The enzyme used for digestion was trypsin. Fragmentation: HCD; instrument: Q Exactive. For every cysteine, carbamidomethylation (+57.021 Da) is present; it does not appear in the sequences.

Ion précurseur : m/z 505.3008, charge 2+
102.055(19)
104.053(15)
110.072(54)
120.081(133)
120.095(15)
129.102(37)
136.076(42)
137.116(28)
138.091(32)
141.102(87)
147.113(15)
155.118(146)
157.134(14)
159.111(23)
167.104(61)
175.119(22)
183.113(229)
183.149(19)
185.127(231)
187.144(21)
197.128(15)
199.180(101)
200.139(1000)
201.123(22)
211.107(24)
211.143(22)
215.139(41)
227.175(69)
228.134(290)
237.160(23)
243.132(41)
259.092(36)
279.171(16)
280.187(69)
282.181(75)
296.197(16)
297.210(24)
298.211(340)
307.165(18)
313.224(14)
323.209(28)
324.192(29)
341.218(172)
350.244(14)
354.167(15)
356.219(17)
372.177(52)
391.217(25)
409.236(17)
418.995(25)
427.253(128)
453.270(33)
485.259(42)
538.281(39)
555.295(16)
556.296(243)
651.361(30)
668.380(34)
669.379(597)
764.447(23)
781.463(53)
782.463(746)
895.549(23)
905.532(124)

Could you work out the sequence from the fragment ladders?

For precursor m/z 505.3008 and charge 2+: neutral mass 1008.587 Da.

The y series is read from the C-terminus and starts from water plus a proton (19.018):
y1 185.127: +166.109 = R(+10.01)
y2 298.211: +113.084 = L/I
y3 427.253: +129.042 = E
y4 556.296: +129.043 = E
y5 669.379: +113.083 = L/I
y6 782.463: +113.084 = L/I
y7 895.549: +113.086 = L/I
Last y ion to whole peptide (MH+): 114.05 = N

Beginning at a proton (1.007), read the b ions from the N-terminus:
b2 228.134: +227.127 = a gap consistent with A + R, or L/I + N, or Q + V
b3 341.218: +113.084 = L/I

The match is NLLLEEIR(+10) (calculated mass 1008.584 Da). Caveat: nothing in these steps tells L from I.

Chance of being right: 99%
What each peak is: 185.13 [y1], 298.21 [y2], 427.25 [y3], 556.30 [y4], 669.38 [y5], 782.46 [y6], 895.55 [y7], 228.13 [b2], 341.22 [b3], 538.28 [y4-H2O], 764.45 [y6-H2O], 211.11 [b2-NH3], 323.21 [b3-H2O], 324.19 [b3-NH3], 200.14 [a2], 313.22 [a3], 199.18 [int LL-CO], 215.14 [int LE-CO], 227.18 [int LL], 243.13 [int LE], 259.09 [int EE], 354.17 [int LEE-H2O], 356.22 [int LLE], 372.18 [int LEE], 485.26 [int LLEE], 102.06 [imm. E]